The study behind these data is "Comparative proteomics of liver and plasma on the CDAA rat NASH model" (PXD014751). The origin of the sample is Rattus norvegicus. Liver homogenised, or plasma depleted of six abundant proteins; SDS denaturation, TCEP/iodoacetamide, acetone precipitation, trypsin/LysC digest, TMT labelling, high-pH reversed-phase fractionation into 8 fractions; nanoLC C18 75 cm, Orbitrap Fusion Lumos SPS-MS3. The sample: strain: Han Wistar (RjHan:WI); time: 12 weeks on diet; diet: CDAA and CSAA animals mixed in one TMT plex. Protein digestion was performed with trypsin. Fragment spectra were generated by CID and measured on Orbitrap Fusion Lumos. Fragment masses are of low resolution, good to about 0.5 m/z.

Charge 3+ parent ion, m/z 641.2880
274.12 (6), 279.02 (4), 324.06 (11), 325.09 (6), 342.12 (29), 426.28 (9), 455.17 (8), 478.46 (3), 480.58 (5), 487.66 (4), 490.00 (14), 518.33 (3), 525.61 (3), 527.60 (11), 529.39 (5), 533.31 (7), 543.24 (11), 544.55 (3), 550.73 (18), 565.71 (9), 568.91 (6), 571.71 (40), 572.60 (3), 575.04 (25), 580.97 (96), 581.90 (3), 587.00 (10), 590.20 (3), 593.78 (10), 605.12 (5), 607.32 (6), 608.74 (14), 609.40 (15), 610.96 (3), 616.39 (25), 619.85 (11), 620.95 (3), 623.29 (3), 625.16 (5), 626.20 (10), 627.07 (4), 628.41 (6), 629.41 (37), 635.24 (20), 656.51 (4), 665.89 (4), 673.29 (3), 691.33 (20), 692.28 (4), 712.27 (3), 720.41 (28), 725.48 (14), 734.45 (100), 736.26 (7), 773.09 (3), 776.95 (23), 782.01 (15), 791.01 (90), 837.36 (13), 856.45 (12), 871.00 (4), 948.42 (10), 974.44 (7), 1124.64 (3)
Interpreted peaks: 342.12 is y2 | 455.17 is y3 | 736.26 is y6 | 837.36 is y7 | 974.44 is y8 | 487.66 is y8++ | 616.39 is y10++ | 590.20 is b3 | 691.33 is b4 | 948.42 is b6 | 543.24 is b7++ | 593.78 is b8++ | 665.89 is b10++ | 734.45 is b11++ | 490.00 is b11+++ | 791.01 is b12++ | 527.60 is b12+++ | 871.00 is b13++ | 580.97 is b13+++ | 324.06 is y2-H2O | 673.29 is b4-H2O | 725.48 is b11-H2O++ | 782.01 is b12-H2O++ | 635.24 is prec-H2O+++ | 692.28 is b4 isotope
Potential peptides:
  (+229.16)-C(+57.02)LSTPC(+57.02)HTSGHIC(+57.02)Y	very strong, 99%
Mods: a TMT 6/10/11-plex tag on the N-terminus, carbamidomethylation on C1, carbamidomethylation on C6 and carbamidomethylation on C13
Formula: C77[13C]4H125N22[15N]O25S3
Theoretical neutral mass: 1920.8484 Da
Intensity explained: 59%
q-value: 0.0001
Protein: Hydroxyacylglutathione hydrolase, mitochondrial (Hagh, O35952)
Protein positions: 153-166
Organism: Rattus norvegicus
Cleavage: one end was not made by the enzyme
Order not shown by the fragments: C1-S3, P5-C6, S9-G10